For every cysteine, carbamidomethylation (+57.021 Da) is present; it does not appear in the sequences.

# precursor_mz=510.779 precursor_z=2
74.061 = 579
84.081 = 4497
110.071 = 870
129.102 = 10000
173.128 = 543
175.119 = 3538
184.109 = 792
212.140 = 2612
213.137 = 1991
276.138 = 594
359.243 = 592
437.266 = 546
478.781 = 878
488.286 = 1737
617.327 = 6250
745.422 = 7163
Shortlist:
  M(+15.99)KKEELAR, secure
Mods: oxidation on M1
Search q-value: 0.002
Protein match: DUF3126 domain-containing protein (SAMN04488557_4048, A0A1I7NWH6)
Protein positions: 1-8
Observed mass: 1019.543 Da
Residues whose order the peaks leave open: L6-A7
Marked peaks: K-NH3 immonium = 84.08, y1 = 175.12, b2-CH4SO = 212.14, b2 = 276.14, y3 = 359.24, y7 2+ = 437.27, parent-CH4SO 2+ = 478.78, y4 = 488.29, y5 = 617.33, y6 = 745.42

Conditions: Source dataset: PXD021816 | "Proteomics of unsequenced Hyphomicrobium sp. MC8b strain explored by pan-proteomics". Organism: Hyphomicrobium sp. MC8b. Recorded for this sample: strain: MC8b; material: cells; medium: mineral minimal medium; time: exponential phase; genome: PRJEB40967. The digesting enzyme was trypsin. Instrument = Q Exactive HF.